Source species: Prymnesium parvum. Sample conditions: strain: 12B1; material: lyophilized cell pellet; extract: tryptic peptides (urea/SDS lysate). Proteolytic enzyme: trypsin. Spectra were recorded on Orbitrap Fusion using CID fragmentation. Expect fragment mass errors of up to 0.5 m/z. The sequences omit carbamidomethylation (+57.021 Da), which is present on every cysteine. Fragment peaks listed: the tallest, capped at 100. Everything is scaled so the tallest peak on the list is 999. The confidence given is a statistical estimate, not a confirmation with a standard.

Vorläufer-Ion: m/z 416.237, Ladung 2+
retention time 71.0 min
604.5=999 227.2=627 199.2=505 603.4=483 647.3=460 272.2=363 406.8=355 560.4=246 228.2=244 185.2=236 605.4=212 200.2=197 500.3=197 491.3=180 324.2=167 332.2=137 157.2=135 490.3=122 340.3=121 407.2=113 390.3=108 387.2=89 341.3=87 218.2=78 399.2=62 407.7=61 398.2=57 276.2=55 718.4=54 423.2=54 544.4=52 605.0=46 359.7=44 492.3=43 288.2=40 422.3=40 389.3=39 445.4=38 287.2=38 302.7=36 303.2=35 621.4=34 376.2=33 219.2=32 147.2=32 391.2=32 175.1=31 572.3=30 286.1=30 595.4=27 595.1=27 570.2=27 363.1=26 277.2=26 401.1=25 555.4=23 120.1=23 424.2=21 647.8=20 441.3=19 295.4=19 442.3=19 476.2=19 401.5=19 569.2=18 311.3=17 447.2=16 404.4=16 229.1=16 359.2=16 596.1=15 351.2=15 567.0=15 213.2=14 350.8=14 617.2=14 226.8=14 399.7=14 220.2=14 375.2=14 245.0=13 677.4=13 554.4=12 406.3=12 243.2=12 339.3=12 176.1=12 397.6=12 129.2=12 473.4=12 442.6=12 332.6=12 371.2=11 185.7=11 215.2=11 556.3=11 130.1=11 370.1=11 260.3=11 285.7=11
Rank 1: ALFLDPR
Conf.: strong, 90%
Mods: none
Elemental formula: C39H62N10O10
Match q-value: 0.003
Organism: Prymnesium parvum
Precursor neutral mass: 830.459 Da
Residues whose order the peaks leave open: A1-L2
Labelled peaks: {"647.3": "y5", "272.2": "y2", "406.8": "precursor-H2O^2", "560.4": "b5", "185.2": "b2", "500.3": "y4", "324.2": "y5^2", "332.2": "b3", "157.2": "a2", "387.2": "y3", "445.4": "b4", "175.1": "y1", "120.1": "immonium F"}